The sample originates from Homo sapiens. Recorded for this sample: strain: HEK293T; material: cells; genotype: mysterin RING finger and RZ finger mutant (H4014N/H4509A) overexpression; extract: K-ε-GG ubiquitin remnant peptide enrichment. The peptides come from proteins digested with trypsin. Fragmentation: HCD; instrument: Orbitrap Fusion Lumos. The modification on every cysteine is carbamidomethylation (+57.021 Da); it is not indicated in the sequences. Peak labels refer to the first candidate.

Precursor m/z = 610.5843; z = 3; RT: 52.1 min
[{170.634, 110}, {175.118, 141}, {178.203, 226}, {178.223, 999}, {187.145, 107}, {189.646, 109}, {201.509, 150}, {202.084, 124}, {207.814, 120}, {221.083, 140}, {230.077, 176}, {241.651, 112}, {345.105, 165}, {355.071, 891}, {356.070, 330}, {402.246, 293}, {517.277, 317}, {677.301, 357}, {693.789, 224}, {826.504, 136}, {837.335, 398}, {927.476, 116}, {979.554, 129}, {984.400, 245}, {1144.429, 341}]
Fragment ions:
ion	m/z
y7	837.34
y6	677.30
y9	1144.43
y5	517.28
y4	402.25
y8	984.40
y10 2+	693.79
b2	230.08
b3	345.11
y1	175.12
a2	202.08
Best match: NDDVK(gg)CFCCDGGLR (confidence 99%)
PTMs: a diglycine remnant of ubiquitin on K5 | Intensity explained: 43% | Bonds covered: 10 of 13 | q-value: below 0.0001 | Species: Homo sapiens | Precursor neutral mass: 1828.731 Da | Residues whose order the peaks leave open: N1-D2, G11-L13